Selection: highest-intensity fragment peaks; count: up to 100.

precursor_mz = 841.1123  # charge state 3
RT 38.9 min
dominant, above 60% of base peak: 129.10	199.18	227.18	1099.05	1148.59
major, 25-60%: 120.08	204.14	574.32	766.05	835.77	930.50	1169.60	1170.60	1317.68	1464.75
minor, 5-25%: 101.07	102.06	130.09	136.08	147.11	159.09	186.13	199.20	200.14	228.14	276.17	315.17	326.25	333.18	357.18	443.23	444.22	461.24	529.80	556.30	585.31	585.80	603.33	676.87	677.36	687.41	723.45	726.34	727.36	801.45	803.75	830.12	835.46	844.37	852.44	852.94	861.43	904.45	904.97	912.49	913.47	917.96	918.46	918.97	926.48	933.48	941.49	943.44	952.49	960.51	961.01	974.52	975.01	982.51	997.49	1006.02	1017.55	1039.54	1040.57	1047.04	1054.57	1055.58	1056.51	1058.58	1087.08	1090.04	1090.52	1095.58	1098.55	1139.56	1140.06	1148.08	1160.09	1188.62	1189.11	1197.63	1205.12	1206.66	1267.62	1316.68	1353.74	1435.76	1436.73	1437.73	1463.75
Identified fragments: y1 = 147.11, y2 = 204.14, y3 = 333.18, y4 = 461.24, y5 = 574.32, y6 = 687.41, y7 = 801.45, y8 = 930.50, y9 = 1058.58, y9++ = 529.80, y10++ = 603.33, y11++ = 676.87, y17++ = 1098.55, y18++ = 1148.08, b2 = 227.18, b3 = 326.25, b8 = 1054.57, b9 = 1169.60, b9++ = 585.31, b10 = 1316.68, b11 = 1463.75, b14++ = 917.96, b15++ = 974.52, y1-H2O = 129.10, y1-NH3 = 130.09, y2-H2O = 186.13, y3-H2O = 315.17, y4-H2O = 443.23, y4-NH3 = 444.22, y5-H2O = 556.30, y8-H2O = 912.49, y8-NH3 = 913.47, y9-H2O = 1040.57, y10-NH3 = 1188.62, y17-NH3++ = 1090.04, y18-NH3++ = 1139.56, b13-NH3++ = 852.44, a2 = 199.18, internal NI-CO = 200.14, internal NI = 228.14, internal FK = 276.17, internal ENI = 357.18, immonium Q = 101.07, immonium E = 102.06, immonium F = 120.08, immonium W = 159.09, b13-NH3++ isotope = 852.94, b14++ isotope = 918.46, b8 isotope = 1055.58, y18-NH3++ isotope = 1140.06, b9 isotope = 1170.60, b11 isotope = 1464.75
Rank 1: LLVWEREQDFFKENILQEGK
Reliability: 0.99
Molecular formula: C116H177N29O34 | Theoretical neutral mass: 2520.3013 Da | Share of listed intensity explained: 60% | Backbone bonds with an ion: 14 of 19

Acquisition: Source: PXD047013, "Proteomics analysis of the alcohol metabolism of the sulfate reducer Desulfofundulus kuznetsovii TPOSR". Sample source (organism): Desulfofundulus sp. TPOSR. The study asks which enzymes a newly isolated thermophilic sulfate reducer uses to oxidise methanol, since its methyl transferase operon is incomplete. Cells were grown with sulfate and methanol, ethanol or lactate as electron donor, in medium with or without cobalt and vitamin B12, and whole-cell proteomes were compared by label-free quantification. The sample: strain: TPOSR (DSM 110707); genome: GCF_011393055.1; material: cells; treatment: lactate (20 mM) as electron donor; time: mid-exponential phase. Cleaved with trypsin. These are HCD spectra acquired on Orbitrap Exploris 480.